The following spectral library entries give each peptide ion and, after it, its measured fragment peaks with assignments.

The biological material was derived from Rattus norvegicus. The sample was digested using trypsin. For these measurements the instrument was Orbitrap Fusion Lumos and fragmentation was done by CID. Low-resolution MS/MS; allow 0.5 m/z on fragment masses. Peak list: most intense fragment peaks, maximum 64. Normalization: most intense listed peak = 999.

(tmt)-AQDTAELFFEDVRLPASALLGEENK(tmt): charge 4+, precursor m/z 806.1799
[376.36 110] = y1
[460.04 41]
[473.31 58] = y2-NH3
[479.91 30]
[490.36 355] = y2
[491.36 104] = y2 iso1
[553.48 101] = b8^2+
[601.40 31] = y3-H2O
[602.38 69] = y3-NH3
[619.37 301] = y3
[620.38 103] = y3 iso1
[627.11 55]
[655.01 37]
[678.79 238]
[701.78 187]
[707.71 77]
[725.56 999]
[730.71 54]
[731.53 163]
[732.51 30]
[739.48 49]
[748.48 158] = y4
[749.47 84] = y4 iso1
[750.37 35]
[753.71 74]
[762.98 46]
[769.22 505]
[770.42 42]
[773.68 46]
[787.51 109]
[788.47 198] = y5-NH3
[789.47 58]
[797.53 39]
[825.81 133]
[868.61 126]
[869.42 75]
[876.75 404] = b13^2+
[877.53 97]
[897.62 31]
[906.08 44]
[912.02 98] = y15-H2O^2+
[918.55 54] = y6
[919.55 32] = y6 iso1
[933.34 909] = b14^2+
[934.18 325]
[941.88 72]
[949.85 30]
[958.49 32] = b7
[959.48 31]
[982.51 43]
[983.59 30]
[1017.39 170] = b16^2+
[1018.19 56]
[1052.01 82] = b17-H2O^2+ or b17-NH3^2+
[1060.95 80] = b17^2+
[1061.67 35]
[1087.38 44]
[1096.45 620] = b18^2+
[1097.21 261]
[1153.05 541] = b19^2+
[1153.83 262]
[1209.56 193] = b20^2+
[1210.31 128]
[1238.22 77]
Confidence: confident, 99%

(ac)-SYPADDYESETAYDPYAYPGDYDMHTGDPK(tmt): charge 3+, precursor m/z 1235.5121
[473.37 188] = y2
[474.36 20] = y2 iso1
[646.96 22] = y9^2+
[691.23 32] = b6
[733.30 23]
[772.42 20]
[781.59 693] = y12^2+
[854.27 51] = b7
[863.15 460] = y13^2+
[889.45 24]
[898.65 158] = y14^2+
[917.05 25]
[966.34 19]
[983.36 37] = b8
[1028.77 634] = y16^2+
[1030.34 22]
[1077.30 39]
[1086.29 999] = y17^2+
[1087.65 42]
[1089.50 63]
[1090.50 26]
[1099.85 32]
[1132.45 61]
[1138.02 230]
[1138.65 286] = y28^3+
[1140.01 20]
[1167.86 397] = y18^2+
[1169.48 33]
[1171.65 92] = a10
[1175.40 68]
[1181.50 52] = b10-H2O
[1182.65 20] = b10-H2O iso1
[1192.81 199] = y29^3+
[1194.44 24]
[1199.61 30] = b10
[1203.37 165] = y19^2+
[1204.23 38]
[1210.84 29]
[1217.58 34]
[1242.64 20]
[1252.52 33]
[1253.76 65] = y20^2+
[1282.50 24] = b11-H2O
[1300.53 60] = b11
[1318.41 34] = y21^2+
[1353.62 209] = b12-H2O
[1354.57 77] = b12-H2O iso1
[1355.37 19]
[1357.60 26]
[1361.92 98] = y22^2+
[1371.51 37] = b12
[1372.48 20] = b12 iso1
[1426.45 27] = y23^2+
[1507.91 22] = y24^2+
[1516.55 21] = b13-H2O
[1534.62 222] = b13
[1535.64 108] = b13 iso1
[1583.65 21]
[1649.58 23] = b14
[1698.58 26]
[1707.03 22]
[1909.91 20] = b16
[1980.84 37] = b17
[1981.79 57]
Confidence: confident, 99%